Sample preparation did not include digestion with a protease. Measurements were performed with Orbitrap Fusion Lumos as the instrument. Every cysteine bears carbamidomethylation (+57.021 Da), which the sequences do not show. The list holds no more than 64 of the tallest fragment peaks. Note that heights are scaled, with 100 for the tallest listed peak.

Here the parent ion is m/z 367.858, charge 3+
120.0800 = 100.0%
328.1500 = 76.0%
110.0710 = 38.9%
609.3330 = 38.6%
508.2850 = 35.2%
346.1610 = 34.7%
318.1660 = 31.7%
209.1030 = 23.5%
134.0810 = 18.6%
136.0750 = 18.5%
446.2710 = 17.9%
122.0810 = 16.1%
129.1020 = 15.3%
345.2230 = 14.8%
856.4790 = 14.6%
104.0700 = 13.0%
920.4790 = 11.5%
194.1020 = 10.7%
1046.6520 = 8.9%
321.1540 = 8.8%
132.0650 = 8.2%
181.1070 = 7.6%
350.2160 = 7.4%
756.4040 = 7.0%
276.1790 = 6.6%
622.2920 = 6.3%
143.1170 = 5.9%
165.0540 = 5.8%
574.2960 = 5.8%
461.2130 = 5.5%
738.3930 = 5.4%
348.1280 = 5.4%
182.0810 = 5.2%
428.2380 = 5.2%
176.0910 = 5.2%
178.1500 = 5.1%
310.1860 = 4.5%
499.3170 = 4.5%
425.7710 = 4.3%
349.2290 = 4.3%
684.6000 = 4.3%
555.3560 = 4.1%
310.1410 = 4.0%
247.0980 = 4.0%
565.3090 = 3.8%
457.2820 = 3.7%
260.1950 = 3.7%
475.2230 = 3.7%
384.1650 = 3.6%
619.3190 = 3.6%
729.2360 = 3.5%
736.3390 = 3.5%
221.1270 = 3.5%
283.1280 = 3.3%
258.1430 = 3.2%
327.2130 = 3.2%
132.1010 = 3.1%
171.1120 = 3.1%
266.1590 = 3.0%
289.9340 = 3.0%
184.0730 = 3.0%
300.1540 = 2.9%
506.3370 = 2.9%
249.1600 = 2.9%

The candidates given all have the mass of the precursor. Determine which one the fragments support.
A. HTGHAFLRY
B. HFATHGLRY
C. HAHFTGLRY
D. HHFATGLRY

Choose C, HAHFTGLRY.

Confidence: 99%
Matched peaks:
ion	m/z
y1	182.0810
y4	508.2850
y5	609.3330
y6	756.4040
b2	209.1030
b3	346.1610
b8	920.4790
y2-NH3	321.1540
y6-H2O	738.3930
b3-H2O	328.1500
b4-H2O	475.2230
a2	181.1070
a3	318.1660
internal-GL-CO	143.1170
internal-GL	171.1120
internal-GLR	327.2130
immonium H	110.0710
immonium F	120.0800
immonium Y	136.0750